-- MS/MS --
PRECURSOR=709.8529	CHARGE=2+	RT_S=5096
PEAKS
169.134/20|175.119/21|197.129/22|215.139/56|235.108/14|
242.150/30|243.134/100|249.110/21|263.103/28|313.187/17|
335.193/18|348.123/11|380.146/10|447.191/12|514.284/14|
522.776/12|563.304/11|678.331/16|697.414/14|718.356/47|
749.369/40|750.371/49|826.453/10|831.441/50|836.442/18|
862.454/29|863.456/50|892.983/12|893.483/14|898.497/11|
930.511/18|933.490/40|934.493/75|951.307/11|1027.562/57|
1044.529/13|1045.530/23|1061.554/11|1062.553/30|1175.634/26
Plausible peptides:
  FDEPVLSMRPLD (0.90)
Formula: C63H99N15O20S | Calculated monoisotopic mass: 1417.6912 Da | Mass error: +0.1 ppm | Intensity explained: 21% | Observed mass: 1417.691 Da | Stretches of unproven order: F1-D2, S7-D12
Assignments: 235.108 is a2; 263.103 is b2; 514.284 is y9^2; 718.356 is y6; 831.441 is y7; 930.511 is y8; 1027.562 is y9
Probable co-eluting peptide: LEIQAIADDITSK (2+), giving 243.134 is b2; 335.193 is y3; 563.304 is y5; 678.331 is y6; 749.369 is y7; 862.454 is y8; 933.490 is y9; 1061.554 is y10

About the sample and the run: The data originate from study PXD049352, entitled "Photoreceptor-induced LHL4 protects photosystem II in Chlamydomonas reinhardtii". The specimen is from Chlamydomonas reinhardtii. The study examines how the LHC-like protein LHL4, induced by UV-B and blue light photoreceptor signalling in Chlamydomonas reinhardtii, protects photosystem II under light stress. Crosslinking mass spectrometry was applied to LHL4-containing blue native gel bands from thylakoids to map its interaction with monomeric photosystem II core complexes. Mildly lysed cells crosslinked with DMTMM, thylakoids purified and separated by BN-PAGE; LHL4 bands excised, re-crosslinked, in-gel digested; 180 min LC gradient, Orbitrap Exploris 480, stepped HCD, charge 3-8. Proteins were cut into peptides with trypsin. Acquired on Orbitrap Exploris 480.